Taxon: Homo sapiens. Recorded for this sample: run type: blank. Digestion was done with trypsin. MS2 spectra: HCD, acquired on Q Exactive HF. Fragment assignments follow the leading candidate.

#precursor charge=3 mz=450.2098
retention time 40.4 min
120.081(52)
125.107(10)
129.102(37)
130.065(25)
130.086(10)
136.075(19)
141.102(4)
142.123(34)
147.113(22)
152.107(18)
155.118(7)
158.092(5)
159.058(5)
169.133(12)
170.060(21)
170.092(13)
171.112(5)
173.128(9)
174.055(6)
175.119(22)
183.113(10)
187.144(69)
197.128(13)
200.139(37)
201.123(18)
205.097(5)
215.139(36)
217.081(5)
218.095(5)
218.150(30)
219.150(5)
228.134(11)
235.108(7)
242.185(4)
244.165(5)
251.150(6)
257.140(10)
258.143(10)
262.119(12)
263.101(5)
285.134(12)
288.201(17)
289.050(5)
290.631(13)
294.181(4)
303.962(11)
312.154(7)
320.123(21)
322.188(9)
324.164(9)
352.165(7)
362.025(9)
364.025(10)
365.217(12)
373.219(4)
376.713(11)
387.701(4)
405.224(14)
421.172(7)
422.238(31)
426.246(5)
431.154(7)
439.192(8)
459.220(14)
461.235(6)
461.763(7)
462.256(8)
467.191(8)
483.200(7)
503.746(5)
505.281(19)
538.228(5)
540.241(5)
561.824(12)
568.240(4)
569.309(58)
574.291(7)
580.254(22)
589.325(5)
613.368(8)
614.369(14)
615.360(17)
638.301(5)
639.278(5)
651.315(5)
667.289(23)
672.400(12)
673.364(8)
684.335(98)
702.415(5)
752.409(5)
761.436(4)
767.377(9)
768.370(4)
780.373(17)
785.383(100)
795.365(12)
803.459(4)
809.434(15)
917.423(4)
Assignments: no ion series assigned
Top candidate: no peptide assigned
Measured neutral mass: 1347.608 Da